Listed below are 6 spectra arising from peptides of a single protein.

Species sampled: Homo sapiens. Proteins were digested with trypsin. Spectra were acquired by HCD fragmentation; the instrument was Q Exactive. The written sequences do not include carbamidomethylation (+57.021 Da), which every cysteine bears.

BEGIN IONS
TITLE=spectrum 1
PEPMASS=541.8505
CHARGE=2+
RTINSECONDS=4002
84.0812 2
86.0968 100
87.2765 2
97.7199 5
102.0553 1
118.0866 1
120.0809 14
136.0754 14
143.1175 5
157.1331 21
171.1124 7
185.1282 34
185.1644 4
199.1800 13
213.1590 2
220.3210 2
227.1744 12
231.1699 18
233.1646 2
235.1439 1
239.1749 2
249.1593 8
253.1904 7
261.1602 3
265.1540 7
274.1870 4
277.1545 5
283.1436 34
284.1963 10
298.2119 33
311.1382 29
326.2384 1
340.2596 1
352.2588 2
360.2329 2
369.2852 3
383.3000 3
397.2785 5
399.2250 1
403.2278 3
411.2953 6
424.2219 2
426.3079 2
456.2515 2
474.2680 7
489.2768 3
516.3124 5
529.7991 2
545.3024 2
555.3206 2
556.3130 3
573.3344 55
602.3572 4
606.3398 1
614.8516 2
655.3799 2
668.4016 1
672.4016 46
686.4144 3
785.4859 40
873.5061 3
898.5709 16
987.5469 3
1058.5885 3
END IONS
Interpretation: ALILVGLERV
Probability: 99%
Fragment assignments:
86.0968 immonium L/I
102.0553 immonium E
118.0866 y1
143.1175 GL-28 internal
157.1331 a2
171.1124 GL internal
185.1282 b2
185.1644 LV-28 internal
199.1800 LI-28 internal
213.1590 LV internal
227.1744 LI internal
274.1870 y2
298.2119 b3
340.2596 LIL internal
383.3000 a4
399.2250 VGLE internal
403.2278 y3
411.2953 b4
516.3124 y4
555.3206 y5-18
556.3130 y5-17
573.3344 y5
655.3799 y6-17
672.4016 y6
785.4859 y7
898.5709 y8

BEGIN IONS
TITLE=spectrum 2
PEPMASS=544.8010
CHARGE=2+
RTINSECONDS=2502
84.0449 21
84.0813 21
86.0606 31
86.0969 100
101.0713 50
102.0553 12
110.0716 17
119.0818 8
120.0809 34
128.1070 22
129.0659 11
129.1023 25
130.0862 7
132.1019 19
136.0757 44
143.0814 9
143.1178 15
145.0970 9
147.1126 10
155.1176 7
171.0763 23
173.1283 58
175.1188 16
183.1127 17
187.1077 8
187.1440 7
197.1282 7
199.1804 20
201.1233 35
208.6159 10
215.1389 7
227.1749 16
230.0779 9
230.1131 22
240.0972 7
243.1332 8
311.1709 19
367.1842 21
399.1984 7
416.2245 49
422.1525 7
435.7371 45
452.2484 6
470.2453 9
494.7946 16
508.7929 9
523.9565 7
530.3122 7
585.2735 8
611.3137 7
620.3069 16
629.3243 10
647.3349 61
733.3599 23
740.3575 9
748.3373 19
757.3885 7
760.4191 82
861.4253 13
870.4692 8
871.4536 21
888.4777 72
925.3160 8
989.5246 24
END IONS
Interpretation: VTQLTREEL
Probability: 99%
Fragment assignments:
84.0449 immonium E-18
86.0969 immonium L/I
101.0713 immonium Q
102.0553 immonium E
132.1019 y1
173.1283 a2
183.1127 b2-18
187.1440 LT-28 internal
197.1282 LT-18 internal
201.1233 b2
215.1389 LT internal
230.1131 TQ internal
243.1332 y2-18
311.1709 b3-18
435.7371 y7-18^2
470.2453 b8-18^2
629.3243 y5-18
647.3349 y5
760.4191 y6
870.4692 y7-18
871.4536 y7-17
888.4777 y7
989.5246 y8

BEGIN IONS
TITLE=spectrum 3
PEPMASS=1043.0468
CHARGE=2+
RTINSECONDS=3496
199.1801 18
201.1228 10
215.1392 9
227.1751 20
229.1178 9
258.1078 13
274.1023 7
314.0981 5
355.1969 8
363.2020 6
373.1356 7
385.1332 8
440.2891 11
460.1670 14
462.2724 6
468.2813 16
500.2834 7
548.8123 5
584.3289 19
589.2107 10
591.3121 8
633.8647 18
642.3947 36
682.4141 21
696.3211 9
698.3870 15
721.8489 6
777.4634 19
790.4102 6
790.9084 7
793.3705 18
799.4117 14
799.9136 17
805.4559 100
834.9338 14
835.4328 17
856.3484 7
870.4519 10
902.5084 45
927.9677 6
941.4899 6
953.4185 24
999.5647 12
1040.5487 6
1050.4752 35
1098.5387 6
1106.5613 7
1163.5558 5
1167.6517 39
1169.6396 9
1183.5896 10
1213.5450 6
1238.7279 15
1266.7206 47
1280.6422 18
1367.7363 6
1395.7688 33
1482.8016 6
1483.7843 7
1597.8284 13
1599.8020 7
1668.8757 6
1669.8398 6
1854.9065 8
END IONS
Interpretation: LLASTRYPPPAVESDAADIV
Probability: 99%
Fragment assignments:
199.1801 a2
201.1228 VE-28 internal
227.1751 b2
229.1178 VE internal
258.1078 DAA internal
274.1023 SDA internal
363.2020 PPPA internal
373.1356 DAAD internal
462.2724 PPPAV internal
468.2813 b5-18
548.8123 b10^2
584.3289 b11^2
591.3121 PPPAVE internal
633.8647 b12^2
642.3947 b6
698.3870 b13^2
777.4634 a7
790.4102 b15-18^2
790.9084 b15-17^2
799.4117 b15^2
799.9136 b15^2 isotope
805.4559 b7
834.9338 b16^2
835.4328 b16^2 isotope
870.4519 b17^2
902.5084 b8
927.9677 b18^2
999.5647 b9
1167.6517 b11
1183.5896 y12
1238.7279 a12
1266.7206 b12
1280.6422 y13
1395.7688 b13
1482.8016 b14
1597.8284 b15
1599.8020 y15
1668.8757 b16
1854.9065 b18

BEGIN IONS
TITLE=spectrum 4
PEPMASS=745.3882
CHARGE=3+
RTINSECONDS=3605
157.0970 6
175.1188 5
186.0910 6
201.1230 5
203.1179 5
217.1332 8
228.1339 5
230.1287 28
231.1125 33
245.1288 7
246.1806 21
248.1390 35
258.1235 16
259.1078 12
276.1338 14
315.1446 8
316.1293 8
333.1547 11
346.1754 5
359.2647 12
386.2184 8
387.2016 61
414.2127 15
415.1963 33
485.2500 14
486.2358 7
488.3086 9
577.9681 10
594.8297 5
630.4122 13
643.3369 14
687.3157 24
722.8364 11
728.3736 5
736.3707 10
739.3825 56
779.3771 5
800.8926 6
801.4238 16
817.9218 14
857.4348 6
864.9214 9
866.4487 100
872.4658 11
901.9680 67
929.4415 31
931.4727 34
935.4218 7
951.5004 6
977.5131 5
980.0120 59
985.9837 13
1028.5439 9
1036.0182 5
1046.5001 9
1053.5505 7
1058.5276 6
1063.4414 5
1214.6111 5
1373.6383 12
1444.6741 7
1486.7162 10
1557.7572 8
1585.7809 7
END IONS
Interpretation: QFGVAPFTIARN[+0.9840]ADQEELVK
Probability: 95%
Fragment assignments:
157.0970 GV internal
217.1332 PF-28 internal
228.1339 GVA internal
245.1288 PF internal
246.1806 y2
248.1390 a2
258.1235 b2-18
259.1078 b2-17
276.1338 b2
315.1446 b3-18
316.1293 b3-17
333.1547 b3
346.1754 PFT internal
359.2647 y3
414.2127 b4-18
415.1963 b4-17
485.2500 b5-18
486.2358 b5-17
488.3086 y4
594.8297 b11^2
643.3369 b12-18^2
736.3707 b14-18^2
739.3825 precursor-18^3
800.8926 b15-17^2
817.9218 y14^2
864.9214 b16-18^2
866.4487 y15^2
901.9680 y16^2
929.4415 b17-18^2
931.4727 y8
951.5004 y17^2
980.0120 y18^2
985.9837 b18-18^2
1036.0182 b19-17^2
1046.5001 y9
1053.5505 y19^2

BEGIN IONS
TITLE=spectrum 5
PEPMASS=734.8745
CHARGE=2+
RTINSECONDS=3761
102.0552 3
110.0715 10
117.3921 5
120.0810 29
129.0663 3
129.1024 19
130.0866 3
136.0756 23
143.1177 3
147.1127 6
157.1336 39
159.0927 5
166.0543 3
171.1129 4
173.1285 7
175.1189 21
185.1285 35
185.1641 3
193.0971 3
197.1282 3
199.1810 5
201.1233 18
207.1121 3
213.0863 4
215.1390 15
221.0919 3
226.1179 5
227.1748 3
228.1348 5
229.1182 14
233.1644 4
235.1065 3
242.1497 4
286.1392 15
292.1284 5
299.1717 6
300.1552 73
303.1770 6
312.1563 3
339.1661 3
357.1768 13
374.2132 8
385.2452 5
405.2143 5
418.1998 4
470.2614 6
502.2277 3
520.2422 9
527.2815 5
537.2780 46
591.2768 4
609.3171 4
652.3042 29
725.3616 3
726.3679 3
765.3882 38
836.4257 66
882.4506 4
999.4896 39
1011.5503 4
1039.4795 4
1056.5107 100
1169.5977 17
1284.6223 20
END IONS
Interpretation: ALN[+0.9840]LGYALDYAQR
Probability: 99%
Fragment assignments:
136.0756 immonium Y
143.1177 LG-28 internal
157.1336 a2
171.1129 LG internal
175.1189 y1
185.1285 b2
193.0971 GY-28 internal
201.1233 LN[+0.9840]-28 internal
207.1121 YA-28 internal
221.0919 GY internal
229.1182 LN[+0.9840] internal
235.1065 YA internal
286.1392 N[+0.9840]LG internal
292.1284 GYA internal
300.1552 b3
303.1770 y2
374.2132 y3
405.2143 LGYA internal
470.2614 b5
537.2780 y4
652.3042 y5
726.3679 precursor-17^2
765.3882 y6
836.4257 y7
999.4896 y8
1039.4795 y9-17
1056.5107 y9
1169.5977 y10
1284.6223 y11

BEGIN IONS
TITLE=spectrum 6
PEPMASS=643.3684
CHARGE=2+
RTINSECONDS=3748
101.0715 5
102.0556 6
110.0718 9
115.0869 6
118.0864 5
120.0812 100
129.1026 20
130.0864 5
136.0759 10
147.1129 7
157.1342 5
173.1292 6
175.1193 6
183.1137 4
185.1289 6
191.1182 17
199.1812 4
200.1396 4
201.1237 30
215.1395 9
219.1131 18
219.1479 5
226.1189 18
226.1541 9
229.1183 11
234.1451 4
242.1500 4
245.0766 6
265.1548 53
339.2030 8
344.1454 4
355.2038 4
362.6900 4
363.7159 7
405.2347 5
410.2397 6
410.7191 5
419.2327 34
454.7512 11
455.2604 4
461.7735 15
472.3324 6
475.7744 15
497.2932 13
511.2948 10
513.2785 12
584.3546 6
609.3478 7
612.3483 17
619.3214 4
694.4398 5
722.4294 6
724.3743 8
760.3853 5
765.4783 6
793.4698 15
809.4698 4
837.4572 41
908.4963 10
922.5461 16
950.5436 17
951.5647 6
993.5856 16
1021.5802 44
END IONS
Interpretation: LDQRVPQIAFV
Probability: 99%
Fragment assignments:
101.0715 immonium Q
118.0864 y1
120.0812 immonium F
157.1342 IA-28 internal
185.1289 IA internal
191.1182 AF-28 internal
201.1237 a2
219.1131 AF internal
226.1189 PQ internal
229.1183 b2
242.1500 QI internal
265.1548 y2
339.2030 PQI internal
355.2038 b6^2
410.2397 PQIA internal
410.7191 b7-17^2
419.2327 b7^2
475.7744 b8^2
511.2948 b9^2
513.2785 b4
584.3546 a5
612.3483 b5
837.4572 b7
922.5461 a8
950.5436 b8
993.5856 a9
1021.5802 b9

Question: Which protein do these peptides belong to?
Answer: Collagen alpha-3(VI) chain (COL6A3, P12111).